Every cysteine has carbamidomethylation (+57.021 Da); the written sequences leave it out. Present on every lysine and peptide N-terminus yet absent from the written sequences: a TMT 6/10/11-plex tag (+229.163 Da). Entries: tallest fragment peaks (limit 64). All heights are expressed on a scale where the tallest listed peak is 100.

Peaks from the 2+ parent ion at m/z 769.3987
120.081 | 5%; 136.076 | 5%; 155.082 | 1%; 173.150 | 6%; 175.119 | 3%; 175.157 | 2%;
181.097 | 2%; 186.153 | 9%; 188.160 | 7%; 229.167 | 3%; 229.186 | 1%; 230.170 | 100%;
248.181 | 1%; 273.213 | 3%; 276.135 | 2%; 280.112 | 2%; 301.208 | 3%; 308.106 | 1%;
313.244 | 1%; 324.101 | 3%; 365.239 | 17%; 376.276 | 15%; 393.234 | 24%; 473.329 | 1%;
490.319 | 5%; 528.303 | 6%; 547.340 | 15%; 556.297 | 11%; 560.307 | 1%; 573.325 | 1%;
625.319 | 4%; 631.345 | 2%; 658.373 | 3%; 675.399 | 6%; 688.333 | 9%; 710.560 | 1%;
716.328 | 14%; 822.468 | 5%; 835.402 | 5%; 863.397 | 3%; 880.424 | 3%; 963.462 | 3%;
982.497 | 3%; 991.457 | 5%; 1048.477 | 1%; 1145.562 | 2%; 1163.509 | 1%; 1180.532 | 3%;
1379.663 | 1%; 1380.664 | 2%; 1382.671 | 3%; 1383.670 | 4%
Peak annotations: 376.276 y1+ +K | 490.319 y2+ +N | 547.340 y3+ +G | 675.399 y4+ +Q | 822.468 y5+ +F | 982.497 y6+ +C | 1145.562 y7+ +Y | 393.234 b1+ +Y | 556.297 b2+ +Y | 716.328 b3+ +C | 863.397 b4+ +F | 991.457 b5+ +Q | 1048.477 b6+ +G | 658.373 y4-NH3+ | 365.239 a1+ | 528.303 a2+ | 688.333 a3+ | 835.402 a4+ | 963.462 a5+ | 276.135 int FQ | 280.112 int CF-CO | 308.106 int CF | 324.101 int YC | 120.081 F immonium | 136.076 Y immonium | 230.170 whole tag
Putative IDs:
- YYCFQGNK 0.99
Modifications: only the fixed ones
Formula: C65[13C]8H106N14[15N]2O18S
Error: +1.8 ppm
Matched intensity: 80%
Neutral mass: 1536.783 Da
Residues whose order the peaks leave open: none

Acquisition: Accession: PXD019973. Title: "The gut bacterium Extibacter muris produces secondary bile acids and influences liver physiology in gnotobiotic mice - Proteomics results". Sample species: Mus musculus. Sample conditions: material: liver. Proteolysis: trypsin. Instrument for these spectra: Q Exactive HF.